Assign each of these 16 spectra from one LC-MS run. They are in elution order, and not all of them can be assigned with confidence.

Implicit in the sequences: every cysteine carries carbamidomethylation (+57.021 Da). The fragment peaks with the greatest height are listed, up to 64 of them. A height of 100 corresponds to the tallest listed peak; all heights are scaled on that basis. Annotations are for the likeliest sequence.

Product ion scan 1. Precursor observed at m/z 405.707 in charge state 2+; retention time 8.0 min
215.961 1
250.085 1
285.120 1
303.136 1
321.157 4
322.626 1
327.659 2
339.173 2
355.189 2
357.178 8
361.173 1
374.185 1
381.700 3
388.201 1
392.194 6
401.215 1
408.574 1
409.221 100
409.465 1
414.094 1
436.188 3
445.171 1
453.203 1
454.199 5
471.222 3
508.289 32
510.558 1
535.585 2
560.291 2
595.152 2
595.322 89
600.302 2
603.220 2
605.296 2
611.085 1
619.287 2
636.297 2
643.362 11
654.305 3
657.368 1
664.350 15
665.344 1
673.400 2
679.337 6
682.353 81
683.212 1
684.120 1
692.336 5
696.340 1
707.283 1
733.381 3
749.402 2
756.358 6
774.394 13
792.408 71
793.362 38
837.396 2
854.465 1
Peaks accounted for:
* 285.12 = b3-H2O
* 361.17 = int. SSVS
* 392.19 = y3-NH3
* 409.22 = y3
* 471.22 = b5-H2O
* 508.29 = y4
* 595.32 = y5
* 636.30 = b6
* 682.35 = y6
Best match: QSSVSFR
Conf.: 0.95
Also possible: none close
Mods: none | Matched intensity: 56% | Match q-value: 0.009 | Protein: Keratin, type II cytoskeletal 5 (KRT5, P13647) | Order not shown by the fragments: S5-F6

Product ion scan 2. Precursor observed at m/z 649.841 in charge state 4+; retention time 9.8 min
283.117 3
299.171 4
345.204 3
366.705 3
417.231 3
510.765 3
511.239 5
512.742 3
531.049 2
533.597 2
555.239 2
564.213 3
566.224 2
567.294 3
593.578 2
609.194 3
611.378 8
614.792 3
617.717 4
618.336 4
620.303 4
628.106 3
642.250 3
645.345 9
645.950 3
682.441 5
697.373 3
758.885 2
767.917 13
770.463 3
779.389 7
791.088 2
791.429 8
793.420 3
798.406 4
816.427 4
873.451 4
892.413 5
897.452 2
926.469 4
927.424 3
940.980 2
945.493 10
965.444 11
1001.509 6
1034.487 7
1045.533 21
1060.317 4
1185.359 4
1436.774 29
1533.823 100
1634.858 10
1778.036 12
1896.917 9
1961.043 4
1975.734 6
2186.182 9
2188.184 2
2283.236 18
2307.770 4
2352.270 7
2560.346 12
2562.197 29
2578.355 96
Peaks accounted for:
* 611.38 = y6
* 645.35 = parent-H2O(4+)
* 816.43 = b8-H2O
* 873.45 = y17-NH3(2+)
* 1045.53 = b10-H2O
* 1436.77 = y14
* 1533.82 = y15
* 1634.86 = y16
* 1896.92 = b18-H2O
* 1961.04 = y19
* 2186.18 = y21
* 2283.24 = y22
* 2352.27 = y23-H2O
Best match: EPSPPKPTQTPPSKPEESAPAKPAK
Conf.: 0.65
Also possible: none close

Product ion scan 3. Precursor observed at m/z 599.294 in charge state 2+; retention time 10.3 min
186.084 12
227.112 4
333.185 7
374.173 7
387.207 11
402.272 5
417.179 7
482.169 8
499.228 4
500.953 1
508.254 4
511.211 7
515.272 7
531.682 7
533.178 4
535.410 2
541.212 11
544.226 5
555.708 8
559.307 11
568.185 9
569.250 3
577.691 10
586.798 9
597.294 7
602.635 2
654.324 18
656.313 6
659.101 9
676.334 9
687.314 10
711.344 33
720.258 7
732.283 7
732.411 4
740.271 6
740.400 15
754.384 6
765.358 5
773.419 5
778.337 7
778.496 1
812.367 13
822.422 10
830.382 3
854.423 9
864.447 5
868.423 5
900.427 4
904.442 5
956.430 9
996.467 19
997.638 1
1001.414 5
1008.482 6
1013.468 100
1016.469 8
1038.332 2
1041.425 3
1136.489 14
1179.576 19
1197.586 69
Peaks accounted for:
* 333.19 = y3
* 597.29 = y5
* 654.32 = y6
* 711.34 = y7
* 956.43 = y10
* 1013.47 = y11
* 1197.59 = parent
Best match: ALGGSTGGYTTGR
Conf.: 0.85
Also possible: none close
Mods: none | Matched intensity: 39% | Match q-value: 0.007 | Order not shown by the fragments: A1-L2, G4-T6, Y9-T10, T11-R13

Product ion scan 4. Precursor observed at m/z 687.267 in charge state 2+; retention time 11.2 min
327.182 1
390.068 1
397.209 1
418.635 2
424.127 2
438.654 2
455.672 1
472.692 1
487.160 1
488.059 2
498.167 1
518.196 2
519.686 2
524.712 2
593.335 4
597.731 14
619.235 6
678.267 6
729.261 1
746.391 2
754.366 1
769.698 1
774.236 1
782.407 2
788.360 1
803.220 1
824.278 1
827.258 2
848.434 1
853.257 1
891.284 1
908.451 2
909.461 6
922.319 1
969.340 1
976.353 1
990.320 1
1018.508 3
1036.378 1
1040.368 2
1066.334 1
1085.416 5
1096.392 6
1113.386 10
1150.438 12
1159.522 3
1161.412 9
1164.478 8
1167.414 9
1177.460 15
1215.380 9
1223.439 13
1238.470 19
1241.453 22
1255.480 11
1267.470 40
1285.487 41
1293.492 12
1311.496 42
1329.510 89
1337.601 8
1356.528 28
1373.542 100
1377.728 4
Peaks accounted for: none made
Best match: unassigned

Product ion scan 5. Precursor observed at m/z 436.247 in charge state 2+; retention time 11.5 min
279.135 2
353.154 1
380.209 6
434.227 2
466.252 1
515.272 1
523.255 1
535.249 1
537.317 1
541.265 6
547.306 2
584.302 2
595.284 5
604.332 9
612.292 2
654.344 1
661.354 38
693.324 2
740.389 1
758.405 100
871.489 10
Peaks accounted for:
* 434.23 = y4
* 541.27 = int. PGGLSE
* 547.31 = y5
* 604.33 = y6
* 654.34 = b7
* 661.35 = y7
* 740.39 = y8-H2O
* 758.41 = y8
* 871.49 = parent
Best match: IPGGLSEAK
Conf.: 0.90
Also possible: none close
Mods: none | Matched intensity: 86% | Order not shown by the fragments: S6-E7, A8-K9

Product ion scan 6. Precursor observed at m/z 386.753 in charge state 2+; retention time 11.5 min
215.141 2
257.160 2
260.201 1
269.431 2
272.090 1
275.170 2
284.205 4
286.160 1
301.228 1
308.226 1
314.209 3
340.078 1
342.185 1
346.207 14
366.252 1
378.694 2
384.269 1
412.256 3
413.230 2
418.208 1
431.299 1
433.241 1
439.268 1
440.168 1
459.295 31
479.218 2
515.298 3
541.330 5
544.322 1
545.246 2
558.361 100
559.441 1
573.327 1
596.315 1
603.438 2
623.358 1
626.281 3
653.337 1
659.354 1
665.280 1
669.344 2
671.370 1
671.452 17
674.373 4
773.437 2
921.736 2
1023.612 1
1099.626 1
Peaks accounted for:
* 215.14 = b2
* 257.16 = y2-H2O
* 275.17 = y2
* 314.21 = b3
* 346.21 = y3
* 412.26 = int. VIAQ
* 459.30 = y4
* 541.33 = y5-NH3
* 558.36 = y5
* 671.45 = y6
Best match: TLVIAQK
Conf.: 0.90
Also possible: none close
Mods: none | Matched intensity: 75% | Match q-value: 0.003 | Order not shown by the fragments: Q6-K7

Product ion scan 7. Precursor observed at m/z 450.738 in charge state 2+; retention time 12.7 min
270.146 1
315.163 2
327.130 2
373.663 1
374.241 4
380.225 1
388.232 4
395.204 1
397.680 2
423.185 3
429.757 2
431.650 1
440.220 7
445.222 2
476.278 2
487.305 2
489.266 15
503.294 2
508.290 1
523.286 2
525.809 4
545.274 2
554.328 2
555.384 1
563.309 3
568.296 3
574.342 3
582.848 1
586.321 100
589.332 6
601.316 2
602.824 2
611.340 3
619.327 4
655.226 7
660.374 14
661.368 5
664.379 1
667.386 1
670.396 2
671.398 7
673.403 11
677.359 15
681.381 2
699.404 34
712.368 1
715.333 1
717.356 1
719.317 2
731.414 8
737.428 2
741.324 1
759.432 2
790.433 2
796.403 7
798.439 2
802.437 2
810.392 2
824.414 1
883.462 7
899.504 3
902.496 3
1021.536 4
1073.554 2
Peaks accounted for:
* 315.16 = b3
* 327.13 = int. PDN
* 374.24 = y3
* 489.27 = y4
* 586.32 = y5
* 699.40 = y6
Best match: SNLPDNLK
Conf.: 0.30
Also possible: none close

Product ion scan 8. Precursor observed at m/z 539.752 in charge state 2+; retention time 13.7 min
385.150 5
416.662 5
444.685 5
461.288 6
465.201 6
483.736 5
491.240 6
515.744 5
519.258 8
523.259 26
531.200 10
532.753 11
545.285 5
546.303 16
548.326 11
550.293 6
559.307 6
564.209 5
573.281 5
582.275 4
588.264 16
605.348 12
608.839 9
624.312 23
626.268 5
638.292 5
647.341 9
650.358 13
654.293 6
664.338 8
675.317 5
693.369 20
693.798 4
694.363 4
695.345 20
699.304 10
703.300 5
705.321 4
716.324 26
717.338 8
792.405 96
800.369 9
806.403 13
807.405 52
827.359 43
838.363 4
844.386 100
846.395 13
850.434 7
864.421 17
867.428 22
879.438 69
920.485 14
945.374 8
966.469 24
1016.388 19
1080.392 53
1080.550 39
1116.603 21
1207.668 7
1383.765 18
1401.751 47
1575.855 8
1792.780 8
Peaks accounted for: none made
Best match: unknown

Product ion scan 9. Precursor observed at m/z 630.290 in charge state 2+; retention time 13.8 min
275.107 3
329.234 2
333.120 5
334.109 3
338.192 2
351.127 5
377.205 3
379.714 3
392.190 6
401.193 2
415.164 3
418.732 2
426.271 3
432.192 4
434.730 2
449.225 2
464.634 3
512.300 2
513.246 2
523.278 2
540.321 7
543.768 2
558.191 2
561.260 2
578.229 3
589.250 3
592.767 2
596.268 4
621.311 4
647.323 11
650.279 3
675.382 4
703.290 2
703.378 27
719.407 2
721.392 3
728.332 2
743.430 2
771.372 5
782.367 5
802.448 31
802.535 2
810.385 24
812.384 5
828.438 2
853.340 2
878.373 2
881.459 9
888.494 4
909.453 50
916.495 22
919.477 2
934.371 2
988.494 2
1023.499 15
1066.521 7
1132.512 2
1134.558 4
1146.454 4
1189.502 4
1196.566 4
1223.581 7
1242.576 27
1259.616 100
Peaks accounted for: none made
Best match: none found

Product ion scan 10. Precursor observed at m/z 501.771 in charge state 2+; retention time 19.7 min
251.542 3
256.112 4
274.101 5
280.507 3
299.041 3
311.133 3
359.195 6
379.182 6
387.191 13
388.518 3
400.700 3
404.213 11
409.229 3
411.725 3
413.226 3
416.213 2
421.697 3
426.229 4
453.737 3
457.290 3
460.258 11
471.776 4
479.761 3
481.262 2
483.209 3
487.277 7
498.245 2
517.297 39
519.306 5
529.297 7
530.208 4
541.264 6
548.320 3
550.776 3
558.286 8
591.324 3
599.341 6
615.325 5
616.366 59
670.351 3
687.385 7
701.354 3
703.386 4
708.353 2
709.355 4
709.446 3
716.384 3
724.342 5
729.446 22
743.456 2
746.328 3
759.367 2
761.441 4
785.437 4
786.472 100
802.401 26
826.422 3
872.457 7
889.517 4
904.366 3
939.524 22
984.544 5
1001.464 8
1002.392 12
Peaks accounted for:
* 274.10 = b3
* 359.20 = a4
* 387.19 = b4
* 404.21 = y4
* 517.30 = y5
* 599.34 = b6
* 616.37 = y6
* 729.45 = y7
* 786.47 = y8
Best match: DTGLVIAEGK
Conf.: 0.70
Also possible: none close

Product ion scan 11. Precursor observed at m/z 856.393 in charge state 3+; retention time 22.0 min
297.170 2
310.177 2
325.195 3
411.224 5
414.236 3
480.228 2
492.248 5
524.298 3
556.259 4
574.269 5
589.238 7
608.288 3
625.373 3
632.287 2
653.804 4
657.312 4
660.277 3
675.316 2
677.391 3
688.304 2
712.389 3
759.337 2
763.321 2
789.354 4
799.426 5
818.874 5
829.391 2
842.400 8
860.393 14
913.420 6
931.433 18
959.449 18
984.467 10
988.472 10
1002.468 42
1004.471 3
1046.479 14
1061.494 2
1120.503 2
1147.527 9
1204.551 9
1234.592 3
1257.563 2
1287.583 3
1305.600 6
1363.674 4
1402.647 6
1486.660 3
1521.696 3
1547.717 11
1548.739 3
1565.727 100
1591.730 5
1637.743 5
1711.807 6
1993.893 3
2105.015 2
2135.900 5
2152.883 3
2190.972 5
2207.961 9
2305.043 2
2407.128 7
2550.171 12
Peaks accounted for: none made
Best match: no reliable match

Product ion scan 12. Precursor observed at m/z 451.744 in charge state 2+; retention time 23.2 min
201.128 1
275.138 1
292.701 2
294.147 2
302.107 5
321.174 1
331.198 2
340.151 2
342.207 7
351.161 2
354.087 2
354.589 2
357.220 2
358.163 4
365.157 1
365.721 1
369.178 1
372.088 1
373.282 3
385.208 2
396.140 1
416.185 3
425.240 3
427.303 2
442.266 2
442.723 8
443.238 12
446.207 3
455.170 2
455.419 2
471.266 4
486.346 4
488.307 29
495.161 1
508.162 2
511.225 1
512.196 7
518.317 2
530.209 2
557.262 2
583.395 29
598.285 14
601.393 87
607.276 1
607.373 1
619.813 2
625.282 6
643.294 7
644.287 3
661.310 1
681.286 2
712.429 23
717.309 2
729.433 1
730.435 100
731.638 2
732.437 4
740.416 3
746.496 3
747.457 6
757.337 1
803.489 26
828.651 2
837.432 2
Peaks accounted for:
* 340.15 = int. DEI-H2O
* 358.16 = int. DEI
* 365.72 = y6(2+)
* 373.28 = y3
* 488.31 = y4
* 512.20 = b5-H2O
* 530.21 = b5
* 601.39 = y5
* 625.28 = b6-H2O
* 643.29 = b6
* 712.43 = y6-H2O
* 730.44 = y6
Best match: GDEIDLIK
Conf.: 0.80
Also possible: none close

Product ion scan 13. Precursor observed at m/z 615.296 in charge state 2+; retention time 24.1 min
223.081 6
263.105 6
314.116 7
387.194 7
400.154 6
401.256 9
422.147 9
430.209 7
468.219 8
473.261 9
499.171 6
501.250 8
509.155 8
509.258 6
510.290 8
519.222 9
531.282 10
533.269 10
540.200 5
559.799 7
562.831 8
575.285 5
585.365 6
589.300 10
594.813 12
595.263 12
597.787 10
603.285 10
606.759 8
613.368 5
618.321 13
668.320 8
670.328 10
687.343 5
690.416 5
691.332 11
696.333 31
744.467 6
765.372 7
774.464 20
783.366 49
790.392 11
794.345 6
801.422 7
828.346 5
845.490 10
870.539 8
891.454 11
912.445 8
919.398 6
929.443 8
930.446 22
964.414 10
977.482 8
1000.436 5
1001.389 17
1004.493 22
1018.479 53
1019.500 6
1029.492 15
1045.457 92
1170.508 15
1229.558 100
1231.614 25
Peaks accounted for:
* 533.27 = y5
* 696.33 = y6
* 783.37 = y7
* 794.35 = b7-H2O
* 1045.46 = y9
Best match: AIDFSYDAATR
Conf.: 0.95
Also possible: none close
Mods: none | Matched intensity: 22% | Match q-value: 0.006 | Order not shown by the fragments: A1-I2, D3-F4, D7-R11

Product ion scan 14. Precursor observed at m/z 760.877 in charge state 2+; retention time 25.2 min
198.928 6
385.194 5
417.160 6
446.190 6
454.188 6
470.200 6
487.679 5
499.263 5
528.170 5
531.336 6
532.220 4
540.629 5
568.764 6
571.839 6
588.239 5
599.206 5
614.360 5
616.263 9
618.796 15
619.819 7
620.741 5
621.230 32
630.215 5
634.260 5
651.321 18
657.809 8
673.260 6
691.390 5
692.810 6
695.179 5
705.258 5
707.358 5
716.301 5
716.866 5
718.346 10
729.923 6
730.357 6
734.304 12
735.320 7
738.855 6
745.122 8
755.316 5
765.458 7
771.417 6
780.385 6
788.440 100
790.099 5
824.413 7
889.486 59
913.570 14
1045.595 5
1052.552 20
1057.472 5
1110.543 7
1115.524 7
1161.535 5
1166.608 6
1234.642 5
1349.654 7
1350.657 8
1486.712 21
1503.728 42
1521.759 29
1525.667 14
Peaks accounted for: none made
Best match: unidentified

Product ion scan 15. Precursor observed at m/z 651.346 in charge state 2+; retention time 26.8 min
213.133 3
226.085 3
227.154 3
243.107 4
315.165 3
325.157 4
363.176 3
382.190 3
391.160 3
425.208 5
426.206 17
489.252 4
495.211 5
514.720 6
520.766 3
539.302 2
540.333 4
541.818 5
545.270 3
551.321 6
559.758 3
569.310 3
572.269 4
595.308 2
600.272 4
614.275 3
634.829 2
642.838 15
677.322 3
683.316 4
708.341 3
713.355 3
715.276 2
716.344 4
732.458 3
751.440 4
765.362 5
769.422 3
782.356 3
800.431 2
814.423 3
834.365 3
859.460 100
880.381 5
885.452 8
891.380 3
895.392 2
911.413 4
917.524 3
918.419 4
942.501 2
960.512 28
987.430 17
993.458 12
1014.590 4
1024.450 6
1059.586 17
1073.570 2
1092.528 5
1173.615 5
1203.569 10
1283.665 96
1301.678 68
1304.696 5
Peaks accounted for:
* 226.09 = b2-NH3
* 243.11 = b2
* 315.17 = int. NVT
* 325.16 = b3-NH3
* 425.21 = b4-H2O
* 426.21 = b4-NH3
* 600.27 = int. PEMEL
* 642.84 = parent-NH3(2+)
* 713.36 = int. PEMELI
* 782.36 = b7-H2O
* 859.46 = y7
* 942.50 = y8-H2O
* 960.51 = y8
* 1059.59 = y9
* 1173.62 = y10
* 1301.68 = parent
Best match: QNVTPEMELIK
Conf.: 0.80
Also possible: none close

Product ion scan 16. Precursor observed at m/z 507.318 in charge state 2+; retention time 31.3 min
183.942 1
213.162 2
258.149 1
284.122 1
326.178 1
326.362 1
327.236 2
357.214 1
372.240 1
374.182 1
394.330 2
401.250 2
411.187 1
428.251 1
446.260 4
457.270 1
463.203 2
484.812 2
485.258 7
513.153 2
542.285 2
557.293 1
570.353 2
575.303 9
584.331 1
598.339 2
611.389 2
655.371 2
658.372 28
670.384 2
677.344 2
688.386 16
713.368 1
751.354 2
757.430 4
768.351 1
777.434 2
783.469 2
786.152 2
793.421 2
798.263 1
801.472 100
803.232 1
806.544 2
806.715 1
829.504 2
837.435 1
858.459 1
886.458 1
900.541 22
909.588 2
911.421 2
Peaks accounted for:
* 213.16 = b2
* 428.25 = y4-H2O
* 446.26 = y4
* 485.26 = int. LLEE
* 557.29 = y5-H2O
* 575.30 = y5
* 670.38 = y6-H2O
* 688.39 = y6
* 783.47 = y7-H2O
* 801.47 = y7
* 900.54 = y8
Best match: IVLLEEIGK
Conf.: 0.95
Also possible: none close
Mods: none | Matched intensity: 64% | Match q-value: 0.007 | Order not shown by the fragments: E6-K9

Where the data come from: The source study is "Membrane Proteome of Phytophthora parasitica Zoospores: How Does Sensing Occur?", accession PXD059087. Organism(s): Phytophthora nicotianae. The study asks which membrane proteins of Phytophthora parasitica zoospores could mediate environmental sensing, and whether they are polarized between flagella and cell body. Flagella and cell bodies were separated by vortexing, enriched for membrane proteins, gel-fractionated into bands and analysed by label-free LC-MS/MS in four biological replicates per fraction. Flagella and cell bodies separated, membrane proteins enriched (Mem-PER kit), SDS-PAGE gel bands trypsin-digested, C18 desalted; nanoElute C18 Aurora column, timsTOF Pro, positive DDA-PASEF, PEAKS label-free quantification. The proteins underwent trypsin digestion. Instrument of acquisition: timsTOF Pro.